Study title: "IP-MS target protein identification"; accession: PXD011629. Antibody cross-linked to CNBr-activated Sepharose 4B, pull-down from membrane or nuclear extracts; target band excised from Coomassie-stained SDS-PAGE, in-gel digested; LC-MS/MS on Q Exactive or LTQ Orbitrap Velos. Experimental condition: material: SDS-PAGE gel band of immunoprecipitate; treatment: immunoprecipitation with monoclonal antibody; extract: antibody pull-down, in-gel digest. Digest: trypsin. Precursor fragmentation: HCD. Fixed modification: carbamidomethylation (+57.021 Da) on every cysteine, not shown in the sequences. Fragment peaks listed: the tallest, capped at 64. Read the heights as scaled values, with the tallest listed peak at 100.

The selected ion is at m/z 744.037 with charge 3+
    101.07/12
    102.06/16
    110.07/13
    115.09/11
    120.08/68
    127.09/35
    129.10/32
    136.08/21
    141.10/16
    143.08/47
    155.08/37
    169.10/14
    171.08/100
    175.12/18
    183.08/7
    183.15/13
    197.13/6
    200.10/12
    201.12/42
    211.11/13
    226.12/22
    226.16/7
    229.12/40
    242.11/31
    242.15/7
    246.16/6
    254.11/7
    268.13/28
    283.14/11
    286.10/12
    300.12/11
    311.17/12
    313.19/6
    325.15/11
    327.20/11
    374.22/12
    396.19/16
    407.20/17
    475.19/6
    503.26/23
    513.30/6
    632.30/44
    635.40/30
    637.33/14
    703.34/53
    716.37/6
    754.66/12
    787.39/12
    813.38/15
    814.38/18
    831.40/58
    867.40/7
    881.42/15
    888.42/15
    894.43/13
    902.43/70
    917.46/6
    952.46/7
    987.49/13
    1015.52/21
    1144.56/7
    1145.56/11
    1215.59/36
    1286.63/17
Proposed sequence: VEVDMEKIAAEIAQAEEQAR [0.99]
Calculated monoisotopic mass: 2229.0947 Da
Share of listed intensity explained: 40%
Bonds covered: 13 of 19
Protein's organism: Homo sapiens
Measured neutral mass: 2229.089 Da
Order not shown by the fragments: V1-E2, V3-K7, A13-Q14
Peak assignments: 101.07: immonium Q, 102.06: immonium E, 175.12: y1, 201.12: a2, 211.11: b2-H2O, 229.12: b2, 246.16: y2, 313.19: IAQ internal, 374.22: y3, 407.20: b7-H2O^2, 475.19: EVDM internal, 503.26: y4, 632.30: y5, 703.34: y6, 813.38: b7-H2O, 831.40: b7, 902.43: y8, 1015.52: b9, 1144.56: y10, 1215.59: b11, 1286.63: y12